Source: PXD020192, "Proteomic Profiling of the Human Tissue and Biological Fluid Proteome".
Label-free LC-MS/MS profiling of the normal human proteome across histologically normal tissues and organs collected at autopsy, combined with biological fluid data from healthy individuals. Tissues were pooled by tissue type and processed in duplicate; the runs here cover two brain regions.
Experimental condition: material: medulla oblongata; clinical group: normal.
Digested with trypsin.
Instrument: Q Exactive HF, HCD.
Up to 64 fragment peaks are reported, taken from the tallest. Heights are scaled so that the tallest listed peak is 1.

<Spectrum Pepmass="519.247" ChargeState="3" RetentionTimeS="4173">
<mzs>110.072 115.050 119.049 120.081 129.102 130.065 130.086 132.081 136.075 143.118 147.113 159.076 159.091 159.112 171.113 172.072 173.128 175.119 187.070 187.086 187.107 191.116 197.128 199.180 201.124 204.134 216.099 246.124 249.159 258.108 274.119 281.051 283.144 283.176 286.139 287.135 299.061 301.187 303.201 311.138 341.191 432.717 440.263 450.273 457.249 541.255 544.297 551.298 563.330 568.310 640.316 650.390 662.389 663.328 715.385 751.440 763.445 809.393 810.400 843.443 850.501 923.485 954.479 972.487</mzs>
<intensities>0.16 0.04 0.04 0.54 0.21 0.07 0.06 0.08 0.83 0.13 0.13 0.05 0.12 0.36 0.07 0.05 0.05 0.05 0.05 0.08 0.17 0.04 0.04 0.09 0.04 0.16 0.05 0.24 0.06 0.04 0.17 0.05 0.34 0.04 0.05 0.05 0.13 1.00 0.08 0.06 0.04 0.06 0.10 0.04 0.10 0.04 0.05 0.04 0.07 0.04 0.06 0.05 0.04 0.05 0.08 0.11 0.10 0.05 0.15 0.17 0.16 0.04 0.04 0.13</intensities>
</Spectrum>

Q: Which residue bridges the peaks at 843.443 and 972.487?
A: The residue mass of glutamate (E) is 129.043, which matches the gap of 129.044.

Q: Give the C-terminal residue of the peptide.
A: Lysine, symbol K.

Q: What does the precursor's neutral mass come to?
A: The neutral mass is 1554.719 Da, from (m/z − 1.00728) × 3.

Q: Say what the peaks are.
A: [(147.113, "y1"), (204.134, "y2"), (303.201, "y3"), (440.263, "y4"), (715.385, "y6"), (843.443, "y8"), (972.487, "y9"), (311.138, "b2"), (129.102, "y1-H2O"), (130.086, "y1-NH3"), (187.107, "y2-NH3"), (551.298, "y5-NH3"), (954.479, "y9-H2O"), (283.144, "a2"), (159.076, "int. EG-CO"), (187.070, "int. EG"), (246.124, "int. SW-CO"), (258.108, "int. EGA"), (274.119, "int. SW"), (110.072, "immonium H"), (120.081, "immonium F"), (136.075, "immonium Y"), (159.091, "immonium W")]

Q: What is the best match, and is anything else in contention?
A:
  YFSWEGAFQHVGK, probability 99%

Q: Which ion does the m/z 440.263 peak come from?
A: The peak at m/z 440.263 is assigned to y4, which represents the last 4 residues (HVGK), charge 1+.

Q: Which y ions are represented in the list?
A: y1, y2, y3, y4, y6, y8 and y9.

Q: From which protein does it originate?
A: Elongation factor 1-gamma (EEF1G, P26641), residues 416 to 428.

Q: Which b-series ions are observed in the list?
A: b2.